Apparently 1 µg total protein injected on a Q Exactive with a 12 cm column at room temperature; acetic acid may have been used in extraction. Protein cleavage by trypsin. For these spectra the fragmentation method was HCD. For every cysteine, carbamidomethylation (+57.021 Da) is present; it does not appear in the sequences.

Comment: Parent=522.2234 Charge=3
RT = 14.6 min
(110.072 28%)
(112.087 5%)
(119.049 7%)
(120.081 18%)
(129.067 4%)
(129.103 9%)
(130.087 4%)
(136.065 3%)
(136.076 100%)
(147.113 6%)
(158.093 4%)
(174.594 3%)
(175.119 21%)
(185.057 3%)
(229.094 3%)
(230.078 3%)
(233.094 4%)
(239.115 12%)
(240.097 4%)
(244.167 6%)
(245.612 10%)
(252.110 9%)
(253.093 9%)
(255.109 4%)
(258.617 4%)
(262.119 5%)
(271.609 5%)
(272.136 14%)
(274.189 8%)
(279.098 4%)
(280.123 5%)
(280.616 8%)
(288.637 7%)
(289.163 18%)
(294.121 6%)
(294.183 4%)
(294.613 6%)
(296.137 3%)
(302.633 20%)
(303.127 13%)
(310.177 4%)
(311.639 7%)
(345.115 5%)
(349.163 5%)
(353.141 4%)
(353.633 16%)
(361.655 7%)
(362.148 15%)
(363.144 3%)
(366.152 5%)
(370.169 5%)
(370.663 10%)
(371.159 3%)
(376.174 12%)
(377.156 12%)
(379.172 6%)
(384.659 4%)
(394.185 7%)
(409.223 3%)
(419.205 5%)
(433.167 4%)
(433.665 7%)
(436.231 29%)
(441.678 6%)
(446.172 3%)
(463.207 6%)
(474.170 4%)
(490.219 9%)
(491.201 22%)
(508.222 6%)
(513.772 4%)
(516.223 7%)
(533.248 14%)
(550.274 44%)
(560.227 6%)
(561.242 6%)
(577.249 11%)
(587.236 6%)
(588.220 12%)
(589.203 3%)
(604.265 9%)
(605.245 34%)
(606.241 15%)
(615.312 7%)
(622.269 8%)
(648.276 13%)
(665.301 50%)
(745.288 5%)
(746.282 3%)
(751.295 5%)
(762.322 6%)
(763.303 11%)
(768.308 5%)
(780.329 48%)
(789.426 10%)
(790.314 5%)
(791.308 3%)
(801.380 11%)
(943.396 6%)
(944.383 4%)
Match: QQHNNYDDNFNR (99%)
Mods: none; Elemental formula: C64H89N23O24; Matched intensity: 66%; Backbone bonds with an ion: 9 of 11; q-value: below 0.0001; Observed mass: 1563.648 Da; Stretches of unproven order: Q1-H3
What each peak is:
ion	m/z
imm(H)	110.072
imm(R-NH3)	112.087
imm(F)	120.081
imm(Y)	136.076
y1-NH3	158.093
y1	175.119
int. NN	229.094
int. DN	230.078
b2-H2O	239.115
b2-NH3	240.097
b4-H2O^2	245.612
int. HN	252.110
int. NF	262.119
y2-NH3	272.136
int. YD	279.098
y2	289.163
b5-H2O^2	302.633
b5-NH3^2	303.127
b5^2	311.639
int. HNN	366.152
b3-H2O	376.174
b3-NH3	377.156
b6-NH3^2	384.659
b3	394.185
y3-NH3	419.205
y3	436.231
b7-H2O^2	441.678
b4-H2O	490.219
b4-NH3	491.201
b4	508.222
p-H2O^3	516.223
y4-NH3	533.248
y4	550.274
b5-H2O	604.265
b5-NH3	605.245
b5	622.269
y5-NH3	648.276
y5	665.301
y6-H2O	762.322
y6-NH3	763.303
b6-NH3	768.308
y6	780.329
y7	943.396